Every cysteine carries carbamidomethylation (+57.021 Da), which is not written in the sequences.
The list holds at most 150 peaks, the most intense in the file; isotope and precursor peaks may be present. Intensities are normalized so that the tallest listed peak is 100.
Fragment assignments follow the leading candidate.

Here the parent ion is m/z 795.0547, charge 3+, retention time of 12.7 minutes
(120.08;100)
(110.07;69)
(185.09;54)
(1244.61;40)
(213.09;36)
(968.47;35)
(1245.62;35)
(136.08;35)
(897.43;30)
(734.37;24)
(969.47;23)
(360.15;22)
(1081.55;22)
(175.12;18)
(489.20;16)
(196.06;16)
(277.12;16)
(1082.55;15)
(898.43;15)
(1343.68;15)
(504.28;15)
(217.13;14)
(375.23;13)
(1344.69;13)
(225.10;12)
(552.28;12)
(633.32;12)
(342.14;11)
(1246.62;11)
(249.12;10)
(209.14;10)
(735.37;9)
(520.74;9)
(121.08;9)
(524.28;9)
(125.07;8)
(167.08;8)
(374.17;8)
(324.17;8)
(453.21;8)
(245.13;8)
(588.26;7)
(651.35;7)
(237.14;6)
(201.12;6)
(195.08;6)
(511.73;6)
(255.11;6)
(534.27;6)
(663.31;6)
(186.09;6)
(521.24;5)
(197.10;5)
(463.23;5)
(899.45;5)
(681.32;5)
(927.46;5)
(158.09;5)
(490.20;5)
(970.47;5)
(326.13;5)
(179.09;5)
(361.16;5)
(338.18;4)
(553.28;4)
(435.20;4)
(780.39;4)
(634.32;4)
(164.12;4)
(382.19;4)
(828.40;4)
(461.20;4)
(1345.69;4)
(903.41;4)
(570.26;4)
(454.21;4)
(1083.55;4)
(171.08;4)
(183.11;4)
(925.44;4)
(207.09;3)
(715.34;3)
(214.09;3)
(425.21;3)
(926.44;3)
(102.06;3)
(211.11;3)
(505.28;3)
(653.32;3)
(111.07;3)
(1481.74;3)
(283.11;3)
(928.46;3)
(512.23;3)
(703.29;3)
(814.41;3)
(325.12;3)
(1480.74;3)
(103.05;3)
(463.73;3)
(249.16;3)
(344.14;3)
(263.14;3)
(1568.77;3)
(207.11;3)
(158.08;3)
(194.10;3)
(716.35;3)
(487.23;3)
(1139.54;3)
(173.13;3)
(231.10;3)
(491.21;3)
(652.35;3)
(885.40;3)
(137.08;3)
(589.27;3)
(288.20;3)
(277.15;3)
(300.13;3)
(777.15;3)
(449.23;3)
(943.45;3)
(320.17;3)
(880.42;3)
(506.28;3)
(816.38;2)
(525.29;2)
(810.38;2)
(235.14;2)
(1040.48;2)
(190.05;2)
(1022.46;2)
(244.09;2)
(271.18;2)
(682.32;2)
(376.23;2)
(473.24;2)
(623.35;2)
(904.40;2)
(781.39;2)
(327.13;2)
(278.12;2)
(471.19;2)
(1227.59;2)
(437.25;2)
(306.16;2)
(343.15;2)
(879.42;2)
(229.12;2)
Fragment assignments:
  175.12 y1+
  288.20 y2+
  375.23 y3+
  504.28 y4+
  633.32 y5+
  734.37 y6+
  897.43 y7+
  968.47 y8+
  1081.55 y9+
  1244.61 y10+
  1343.68 y11+
  1480.74 y12+
  213.09 b2+
  360.15 b3+
  489.20 b4+
  588.26 b5+
  703.29 b6+
  816.38 b7+
  903.41 b8+
  1040.48 b9+
  520.74 b9++
  1139.54 b10+
  158.09 y1-NH3+
  271.18 y2-NH3+
  879.42 y7-H2O+
  1227.59 y10-NH3+
  195.08 b2-H2O+
  342.14 b3-H2O+
  471.19 b4-H2O+
  885.40 b8-H2O+
  1022.46 b9-H2O+
  511.73 b9-H2O++
  185.09 a2+
  461.20 a4+
  173.13 LS-CO internal
  183.11 LS-H2O internal
  197.10 SH-CO internal
  201.12 LS internal
  207.09 SH-H2O internal
  209.14 HV-CO internal
  211.11 EV-H2O internal
  217.13 PF-CO internal
  225.10 SH internal
  229.12 EV internal
  231.10 TE internal
  235.14 VY-CO internal
  237.14 HV internal
  245.13 PF internal
  249.12 FE-CO internal
  249.16 YL-CO internal
  263.14 VY internal
  277.12 FE internal
  277.15 YL internal
  306.16 SHV-H2O internal
  320.17 LSH-H2O internal
  324.17 SHV internal
  326.13 EVD-H2O internal
  338.18 LSH internal
  344.14 EVD internal
  374.17 PFE internal
  437.25 LSHV internal
  453.21 DLSH internal
  487.23 SHVY internal
  491.21 FEVD internal
  102.06 imm(E)
  110.07 imm(H)
  120.08 imm(F)
  136.08 imm(Y)
  111.07 imm(H) isotope
  121.08 imm(F) isotope
  137.08 imm(Y) isotope
  186.09 a2+ isotope
  214.09 b2+ isotope
  278.12 FE internal isotope
  343.15 b3-H2O+ isotope
  361.16 b3+ isotope
  454.21 DLSH internal isotope
  490.20 b4+ isotope
  505.28 y4+ isotope
  512.23 b9-H2O++ isotope
  521.24 b9++ isotope
  589.27 b5+ isotope
  634.32 y5+ isotope
  735.37 y6+ isotope
  898.43 y7+ isotope
  969.47 y8+ isotope
  970.47 y8+ 2nd isotope
  1082.55 y9+ isotope
  1083.55 y9+ 2nd isotope
  1245.62 y10+ isotope
  1246.62 y10+ 2nd isotope
  1344.69 y11+ isotope
  1345.69 y11+ 2nd isotope
  1481.74 y12+ isotope
First choice: DPFEVDLSHVYLAYTEESLR
P(correct): 0.99
Mods: none | Monoisotopic mass: 2382.1380 Da | Error: +1.8 ppm | From protein: Kinesin-like protein KIF3A (Kif3a, P28741) | Protein positions: 644-663 | Organism: Mus musculus | Precursor neutral mass: 2382.142 Da

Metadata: Biological source: Mus musculus. Sample details: material: purified KIF3A/KIF3B/KAP3 protein complex; treatment: cross-linked with DSSO. Protease for the digest: trypsin. Measured on Q Exactive (HCD).